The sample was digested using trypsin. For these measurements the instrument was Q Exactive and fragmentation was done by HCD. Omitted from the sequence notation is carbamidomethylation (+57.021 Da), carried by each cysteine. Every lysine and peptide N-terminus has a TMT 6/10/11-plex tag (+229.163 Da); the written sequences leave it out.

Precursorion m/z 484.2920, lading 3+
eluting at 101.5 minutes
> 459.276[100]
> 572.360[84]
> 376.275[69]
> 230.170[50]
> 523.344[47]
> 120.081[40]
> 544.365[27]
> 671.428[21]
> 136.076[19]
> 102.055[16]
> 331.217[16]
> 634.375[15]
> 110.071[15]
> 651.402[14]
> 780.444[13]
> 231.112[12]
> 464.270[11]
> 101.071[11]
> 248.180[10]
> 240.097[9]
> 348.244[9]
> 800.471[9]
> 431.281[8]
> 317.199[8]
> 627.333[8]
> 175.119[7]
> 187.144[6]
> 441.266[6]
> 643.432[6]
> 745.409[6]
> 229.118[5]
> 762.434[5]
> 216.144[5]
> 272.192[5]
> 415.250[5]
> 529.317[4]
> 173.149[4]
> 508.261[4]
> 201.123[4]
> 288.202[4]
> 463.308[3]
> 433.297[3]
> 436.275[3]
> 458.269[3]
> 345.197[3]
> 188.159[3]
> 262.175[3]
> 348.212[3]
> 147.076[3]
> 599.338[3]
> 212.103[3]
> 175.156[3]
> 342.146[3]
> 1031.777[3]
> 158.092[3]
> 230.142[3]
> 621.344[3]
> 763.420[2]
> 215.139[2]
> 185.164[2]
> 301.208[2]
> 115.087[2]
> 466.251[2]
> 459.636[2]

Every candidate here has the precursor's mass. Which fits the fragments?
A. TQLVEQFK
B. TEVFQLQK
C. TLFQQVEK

Choice A, TQLVEQFK.

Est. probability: 99%
Annotation: {"101.07": "immonium Q", "102.06": "immonium E", "120.08": "immonium F", "201.12": "internal VE-CO", "229.12": "internal VE", "230.17": "intact tag", "262.18": "y2(2+)", "331.22": "b1", "376.28": "y1", "431.28": "a2", "441.27": "b2-H2O", "459.28": "b2", "523.34": "y2", "544.37": "a3", "572.36": "b3", "634.38": "y3-NH3", "643.43": "a4", "651.40": "y3", "671.43": "b4", "762.43": "y4-H2O", "763.42": "y4-NH3", "780.44": "y4", "800.47": "b5"}